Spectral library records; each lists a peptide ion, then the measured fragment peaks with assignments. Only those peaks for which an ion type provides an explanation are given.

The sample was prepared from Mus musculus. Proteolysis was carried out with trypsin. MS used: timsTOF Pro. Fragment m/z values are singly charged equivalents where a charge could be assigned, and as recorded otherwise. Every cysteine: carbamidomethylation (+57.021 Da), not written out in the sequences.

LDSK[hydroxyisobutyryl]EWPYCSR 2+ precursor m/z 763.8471
512.268 , 2 [b4-H2O]
530.274 , 3 [b4]
659.321 , 5 [b5]
682.292 , 18 [y5]
845.401 , 8 [b6]
868.372 , 11 [y6]
997.411 , 6 [y7]
1211.540 , 3 [y8]
1298.581 , 6 [y9]
1526.685 , 100 [precursor]
Probability correct: 90%

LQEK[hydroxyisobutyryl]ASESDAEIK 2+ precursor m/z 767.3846
460.275 , 1 [y4]
585.320 , 3 [b4]
656.358 , 3 [b5]
662.337 , 2 [y6]
878.407 , 6 [y8]
949.442 , 7 [y9]
1163.577 , 1 [y10]
1274.577 , 1 [b11]
1292.629 , 7 [y11]
1420.675 , 5 [y12]
1533.764 , 100 [precursor]
Probability correct: 90%

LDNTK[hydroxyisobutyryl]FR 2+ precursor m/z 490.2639
201.121 , 2 [a2]
322.190 , 4 [y2]
367.200 , 3 [y5-H2O++]
367.695 , 3 [y5-NH3++]
376.205 , 3 [y5++]
433.727 , 4 [y6++]
444.209 , 5 [b4]
481.260 , 13 [precursor-H2O++]
536.316 , 17 [y3]
619.356 , 3 [y4-H2O]
637.364 , 40 [y4]
733.396 , 8 [y5-H2O]
734.380 , 12 [y5-NH3]
751.411 , 100 [y5]
787.395 , 3 [b6-H2O]
805.398 , 2 [b6]
806.404 , 2 [b6 isotope]
848.431 , 12 [y6-H2O]
849.407 , 26 [y6-NH3]
866.436 , 94 [y6]
979.520 , 75 [precursor]
Probability correct: 90%